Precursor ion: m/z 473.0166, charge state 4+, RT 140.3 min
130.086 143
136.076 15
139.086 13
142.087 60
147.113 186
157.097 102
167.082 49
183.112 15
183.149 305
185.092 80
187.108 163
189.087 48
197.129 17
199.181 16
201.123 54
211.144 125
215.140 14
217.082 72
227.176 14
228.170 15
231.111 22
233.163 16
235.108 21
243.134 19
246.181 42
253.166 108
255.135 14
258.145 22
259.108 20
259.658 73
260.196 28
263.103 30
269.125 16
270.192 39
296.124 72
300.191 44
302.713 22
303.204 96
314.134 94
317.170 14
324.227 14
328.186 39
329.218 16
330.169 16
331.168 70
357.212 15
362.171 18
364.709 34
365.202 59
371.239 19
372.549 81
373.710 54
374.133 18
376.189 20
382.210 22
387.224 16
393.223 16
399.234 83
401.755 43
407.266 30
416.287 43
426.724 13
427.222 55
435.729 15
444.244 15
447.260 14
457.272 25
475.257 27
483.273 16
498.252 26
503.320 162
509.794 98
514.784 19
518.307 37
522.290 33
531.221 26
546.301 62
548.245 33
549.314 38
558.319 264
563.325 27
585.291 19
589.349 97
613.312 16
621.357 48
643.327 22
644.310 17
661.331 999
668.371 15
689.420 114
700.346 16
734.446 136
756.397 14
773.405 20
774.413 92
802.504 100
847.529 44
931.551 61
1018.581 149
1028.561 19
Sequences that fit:
1) LREFDLPSELK(cm)SIGVK: 0.75
Measured neutral mass: 1888.037 Da
Ion assignments: 130.086: y1-NH3 | 147.113: y1 | 157.097: GV internal | 167.082: PS-H2O internal | 183.112: SI-H2O internal | 183.149: LP-CO internal | 185.092: PS internal | 189.087: SE-CO internal | 201.123: SI internal | 211.144: LP internal | 215.140: EL-CO internal | 217.082: SE internal | 228.170: y2-H2O | 235.108: FD-CO internal | 243.134: EL internal | 246.181: y2 | 253.166: b2-NH3 | 258.145: SIG internal | 263.103: FD internal | 270.192: b2 | 296.124: PSE-H2O internal | 300.191: LK(cm) internal | 303.204: y3 | 314.134: PSE internal | 330.169: SEL internal | 331.168: b5^2 | 357.212: SIGV internal | 371.239: a3 | 372.549: y10^3 | 376.189: FDL internal | 382.210: b3-NH3 | 387.224: LK(cm)S internal | 399.234: b3 | 401.755: y7^2 | 416.287: y4 | 427.222: LPSE internal | 444.244: K(cm)SIG internal | 457.272: y8-H2O^2 | 503.320: y5 | 509.794: y9^2 | 518.307: a4 | 546.301: b4 | 548.245: REFD internal | 549.314: y10-H2O^2 | 558.319: y10^2 | 644.310: b5-NH3 | 661.331: b5 | 689.420: y6 | 756.397: b6-H2O | 774.413: b6 | 802.504: y7 | 931.551: y8 | 1018.581: y9

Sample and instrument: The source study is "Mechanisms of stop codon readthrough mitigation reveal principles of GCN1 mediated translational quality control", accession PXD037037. Species in the dataset: Caenorhabditis elegans and Homo sapiens. Worm lysates were used for GFP-Trap or UV-crosslinked biotinylated-probe mRNA pull-down. Bound proteins were digested on-bead with the iST kit (trypsin) and measured label-free on a Q Exactive HF. Digestion of the proteins employed trypsin. The spectra come from Q Exactive HF, and fragmentation was by HCD.